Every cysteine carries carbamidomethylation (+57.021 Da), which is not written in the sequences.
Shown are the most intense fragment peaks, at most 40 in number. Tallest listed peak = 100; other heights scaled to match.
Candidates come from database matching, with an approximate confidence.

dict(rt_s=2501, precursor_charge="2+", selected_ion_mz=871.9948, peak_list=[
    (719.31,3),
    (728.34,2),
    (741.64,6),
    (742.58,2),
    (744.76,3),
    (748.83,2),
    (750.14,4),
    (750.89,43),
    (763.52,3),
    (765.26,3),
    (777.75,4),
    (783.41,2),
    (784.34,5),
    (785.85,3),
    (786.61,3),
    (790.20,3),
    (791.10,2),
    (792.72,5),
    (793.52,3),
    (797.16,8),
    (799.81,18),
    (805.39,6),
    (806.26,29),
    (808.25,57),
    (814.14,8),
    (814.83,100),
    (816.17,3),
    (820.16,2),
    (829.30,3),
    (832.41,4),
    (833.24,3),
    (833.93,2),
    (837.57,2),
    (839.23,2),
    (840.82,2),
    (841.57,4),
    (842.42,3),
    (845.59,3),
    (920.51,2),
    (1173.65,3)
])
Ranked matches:
  DVRAKPRNISSLTGTK (confidence 90%)
PTMs: none
Formula: C73H131N25O24
Precursor error: -2.8 ppm
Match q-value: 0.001
Species: Schizosaccharomyces pombe
Precursor neutral mass: 1741.975 Da
Marked peaks: 806.26 -> y8 or b7-NH3 | 814.83 -> y15++ | 1173.65 -> y11

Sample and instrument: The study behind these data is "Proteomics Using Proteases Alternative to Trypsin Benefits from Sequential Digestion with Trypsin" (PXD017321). Taxonomy: Schizosaccharomyces pombe OY26. Sample conditions: strain: oy26; material: whole cell lysate; extract: in-gel digest with AspN. Digestion: Asp-N. Spectra were acquired by CID fragmentation; the instrument was LTQ Orbitrap Elite. Fragments were measured at unit resolution, so match them within 0.5 m/z.